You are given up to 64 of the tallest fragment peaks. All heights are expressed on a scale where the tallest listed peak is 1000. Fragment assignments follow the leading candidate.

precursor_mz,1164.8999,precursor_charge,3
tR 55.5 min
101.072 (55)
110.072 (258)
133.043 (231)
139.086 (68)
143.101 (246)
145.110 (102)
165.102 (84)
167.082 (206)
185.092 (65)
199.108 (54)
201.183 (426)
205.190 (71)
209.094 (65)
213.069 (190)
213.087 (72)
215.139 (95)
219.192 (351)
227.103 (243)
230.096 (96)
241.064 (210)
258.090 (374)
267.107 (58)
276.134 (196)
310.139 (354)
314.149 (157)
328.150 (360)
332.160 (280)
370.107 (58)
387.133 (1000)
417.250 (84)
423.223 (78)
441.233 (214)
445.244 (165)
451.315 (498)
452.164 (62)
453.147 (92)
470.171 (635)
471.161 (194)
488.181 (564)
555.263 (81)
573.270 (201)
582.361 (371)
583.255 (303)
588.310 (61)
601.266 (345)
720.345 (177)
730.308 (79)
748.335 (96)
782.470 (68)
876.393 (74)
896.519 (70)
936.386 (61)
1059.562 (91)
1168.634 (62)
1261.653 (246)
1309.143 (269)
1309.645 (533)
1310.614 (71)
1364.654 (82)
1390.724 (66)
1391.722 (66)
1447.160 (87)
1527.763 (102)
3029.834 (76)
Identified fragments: 451.315: y1 +K(itraq8); 582.361: y2 +M; 782.470: y4 +SI; 896.519: y5 +N; 1059.562: y6 +Y; 1261.653: y8 +TT; 1390.724: y9 +E; 1527.763: y10 +H; 1309.143: y21(2+); 258.090: b2 +C(cam)P; 387.133: b3 +E; 488.181: b4 +T; 601.266: b5 +L; 748.335: b6 +F; 876.393: b7 +Q; 1364.654: y22-17(2+); 470.171: b4-18; 583.255: b5-18; 1447.160: b26-18(2+); 133.043: a1; 230.096: a2; 573.270: a5; 167.082: internal-PS-18; 185.092: internal-PS; 199.108: internal-PE-28; 209.094: internal-PE-18; 215.139: internal-TL; 227.103: internal-PE; 267.107: internal-HE; 276.134: internal-FQ; 310.139: internal-PET-18; 314.149: internal-PSF-18; 328.150: internal-PET; 332.160: internal-PSF; 441.233: internal-PETL; 445.244: internal-PSFI; 101.072: Q immonium; 110.072: H immonium; 1309.645: y21(2+) M+1; 1391.722: y9 M+1
Rank 1: C(cam)PETLFQPSFIGMESAGIHETTYNSIMK(itraq8)
ID confidence: confident
Formula: C147[13C]7H238N37[15N]O48S3
Calculated mass: 3491.6718 Da
Error: +1.7 ppm
Bonds covered: 14 of 27
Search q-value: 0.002
Residues whose order the peaks leave open: C1-P2, P8-I18, S25-I26

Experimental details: Proteolysis was carried out with trypsin. Which instrument? Q Exactive.